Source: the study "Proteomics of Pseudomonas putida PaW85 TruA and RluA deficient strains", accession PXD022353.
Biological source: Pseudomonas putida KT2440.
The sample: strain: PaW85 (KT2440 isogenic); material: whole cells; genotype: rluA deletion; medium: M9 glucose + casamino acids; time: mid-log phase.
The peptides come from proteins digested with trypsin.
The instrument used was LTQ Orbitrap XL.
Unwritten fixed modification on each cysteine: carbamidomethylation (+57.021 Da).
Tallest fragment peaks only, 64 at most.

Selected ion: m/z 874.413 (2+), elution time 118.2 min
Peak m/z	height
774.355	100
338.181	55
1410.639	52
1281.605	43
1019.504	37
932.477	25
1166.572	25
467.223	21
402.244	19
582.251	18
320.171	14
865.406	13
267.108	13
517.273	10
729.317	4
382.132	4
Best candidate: SLHEDFSGSTGIDLNR
Est. probability: 0.99
Lower-ranked matches: none found
Modifications: none | Chemical formula: C73H114N22O28 | Calculated monoisotopic mass: 1746.8173 Da | Share of listed intensity explained: 100% | Bond coverage: 8 of 15 | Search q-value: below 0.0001 | Measured neutral mass: 1746.811 Da
Matched peaks: internal HE = 267.108 | b3-H2O = 320.171 | b3 = 338.181 | internal HED = 382.132 | y3 = 402.244 | b4 = 467.223 | y4 = 517.273 | b5 = 582.251 | b6 = 729.317 | y14^2 = 774.355 | precursor-H2O^2 = 865.406 | y9 = 932.477 | y10 = 1019.504 | y11 = 1166.572 | y12 = 1281.605 | y13 = 1410.639